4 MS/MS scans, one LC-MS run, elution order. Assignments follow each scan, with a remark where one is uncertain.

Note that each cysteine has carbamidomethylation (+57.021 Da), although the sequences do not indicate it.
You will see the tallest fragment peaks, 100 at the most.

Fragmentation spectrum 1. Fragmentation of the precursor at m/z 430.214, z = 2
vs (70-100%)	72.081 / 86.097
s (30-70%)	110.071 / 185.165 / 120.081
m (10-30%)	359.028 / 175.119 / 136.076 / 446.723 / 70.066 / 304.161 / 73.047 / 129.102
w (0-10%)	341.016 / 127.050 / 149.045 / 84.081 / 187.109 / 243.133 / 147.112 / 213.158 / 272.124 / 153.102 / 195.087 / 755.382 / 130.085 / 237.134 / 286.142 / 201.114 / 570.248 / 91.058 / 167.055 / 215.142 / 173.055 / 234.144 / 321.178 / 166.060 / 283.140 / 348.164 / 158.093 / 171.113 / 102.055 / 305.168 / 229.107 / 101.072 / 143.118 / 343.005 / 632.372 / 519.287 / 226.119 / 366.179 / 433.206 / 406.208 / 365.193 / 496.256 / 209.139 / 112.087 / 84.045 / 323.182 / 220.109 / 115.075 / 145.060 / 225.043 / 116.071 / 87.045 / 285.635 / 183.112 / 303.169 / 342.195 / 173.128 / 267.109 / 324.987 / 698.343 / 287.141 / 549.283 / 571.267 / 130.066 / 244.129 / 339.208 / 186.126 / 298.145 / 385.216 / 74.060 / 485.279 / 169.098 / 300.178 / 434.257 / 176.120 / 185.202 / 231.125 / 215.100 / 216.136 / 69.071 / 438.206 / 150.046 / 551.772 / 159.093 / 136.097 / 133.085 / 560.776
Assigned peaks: 147.11 [y1]; 234.14 [y2]; 321.18 [y3]; 434.26 [y4]; 549.28 [y5]; 129.10 [y1-H2O]; 130.09 [y1-NH3]; 216.14 [y2-H2O]; 303.17 [y3-H2O]; 348.16 [y6-NH3^2]; 283.14 [a2]; 84.08 [Imm-K-NH3]; 86.10 [Imm-L/I]; 120.08 [Imm-F]; 136.08 [Imm-Y]
Call: FYDLSSK, probability 75%

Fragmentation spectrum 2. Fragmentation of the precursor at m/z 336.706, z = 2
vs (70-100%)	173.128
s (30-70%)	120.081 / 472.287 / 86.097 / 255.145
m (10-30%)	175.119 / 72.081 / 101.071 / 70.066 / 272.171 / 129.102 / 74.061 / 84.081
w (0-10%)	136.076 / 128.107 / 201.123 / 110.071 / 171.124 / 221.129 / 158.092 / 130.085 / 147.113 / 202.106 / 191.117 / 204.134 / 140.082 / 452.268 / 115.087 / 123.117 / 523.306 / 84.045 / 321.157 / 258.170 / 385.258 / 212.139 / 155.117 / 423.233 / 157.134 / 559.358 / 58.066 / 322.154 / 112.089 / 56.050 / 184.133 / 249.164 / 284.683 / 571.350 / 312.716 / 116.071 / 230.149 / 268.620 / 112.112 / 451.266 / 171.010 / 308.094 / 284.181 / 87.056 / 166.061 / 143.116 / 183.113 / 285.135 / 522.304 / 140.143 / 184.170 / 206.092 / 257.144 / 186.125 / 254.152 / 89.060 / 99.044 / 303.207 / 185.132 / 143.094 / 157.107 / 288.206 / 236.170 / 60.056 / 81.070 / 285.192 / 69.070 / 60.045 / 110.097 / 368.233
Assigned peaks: -
Call: none found

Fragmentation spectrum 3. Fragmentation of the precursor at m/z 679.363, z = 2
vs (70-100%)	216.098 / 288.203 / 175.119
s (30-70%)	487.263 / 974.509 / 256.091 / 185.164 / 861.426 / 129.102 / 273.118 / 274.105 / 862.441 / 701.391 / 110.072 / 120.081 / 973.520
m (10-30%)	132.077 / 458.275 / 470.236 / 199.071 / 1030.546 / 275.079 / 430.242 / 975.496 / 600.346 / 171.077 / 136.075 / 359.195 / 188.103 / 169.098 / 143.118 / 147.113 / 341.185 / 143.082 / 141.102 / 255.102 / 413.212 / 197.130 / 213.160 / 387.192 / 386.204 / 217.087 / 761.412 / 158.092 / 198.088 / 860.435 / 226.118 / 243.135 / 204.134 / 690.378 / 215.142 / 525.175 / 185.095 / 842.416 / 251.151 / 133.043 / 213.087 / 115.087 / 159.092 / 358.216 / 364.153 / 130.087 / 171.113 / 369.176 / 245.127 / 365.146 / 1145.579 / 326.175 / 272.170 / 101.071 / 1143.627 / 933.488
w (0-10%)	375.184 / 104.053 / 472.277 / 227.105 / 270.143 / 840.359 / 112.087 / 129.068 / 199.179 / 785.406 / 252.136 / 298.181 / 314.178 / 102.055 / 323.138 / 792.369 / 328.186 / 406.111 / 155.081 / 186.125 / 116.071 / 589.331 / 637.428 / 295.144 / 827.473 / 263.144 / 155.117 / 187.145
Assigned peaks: -
Call: no peptide assigned
Some peaks fit a peptide that may have been co-isolated: NTGIICTIGPASR (2+), giving 175.12 [y1]; 216.10 [b2]; 273.12 [b3]; 386.20 [b4]; 430.24 [y4]; 487.26 [y5]; 600.35 [y6]; 701.39 [y7]; 861.43 [y8]; 974.51 [y9]

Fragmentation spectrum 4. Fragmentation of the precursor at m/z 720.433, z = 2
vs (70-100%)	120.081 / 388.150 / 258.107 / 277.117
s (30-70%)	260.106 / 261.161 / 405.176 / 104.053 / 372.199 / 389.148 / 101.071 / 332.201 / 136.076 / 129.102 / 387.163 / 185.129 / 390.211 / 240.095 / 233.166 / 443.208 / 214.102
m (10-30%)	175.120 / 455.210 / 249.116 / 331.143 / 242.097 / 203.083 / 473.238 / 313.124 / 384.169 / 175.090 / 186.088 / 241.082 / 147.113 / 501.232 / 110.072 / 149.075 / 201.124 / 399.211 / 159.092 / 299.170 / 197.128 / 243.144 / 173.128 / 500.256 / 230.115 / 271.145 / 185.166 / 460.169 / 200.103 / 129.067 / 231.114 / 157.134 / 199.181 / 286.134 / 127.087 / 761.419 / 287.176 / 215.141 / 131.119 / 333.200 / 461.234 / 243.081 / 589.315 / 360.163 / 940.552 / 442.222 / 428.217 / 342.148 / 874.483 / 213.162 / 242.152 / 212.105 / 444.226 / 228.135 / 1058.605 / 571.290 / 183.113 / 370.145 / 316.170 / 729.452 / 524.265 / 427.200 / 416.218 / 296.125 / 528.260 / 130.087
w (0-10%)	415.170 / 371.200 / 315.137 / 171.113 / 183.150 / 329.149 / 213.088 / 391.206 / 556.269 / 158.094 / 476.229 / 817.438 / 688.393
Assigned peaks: -
Call: unknown

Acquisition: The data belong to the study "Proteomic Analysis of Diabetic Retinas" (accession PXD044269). The sample comes from Mus musculus. Conditions of this sample: strain: C57BL/6J; material: retina; extract: global proteome (no glycan enrichment). Enzyme used for proteolysis: trypsin. Instrument used: LTQ Orbitrap Velos. Fragmentation used: HCD.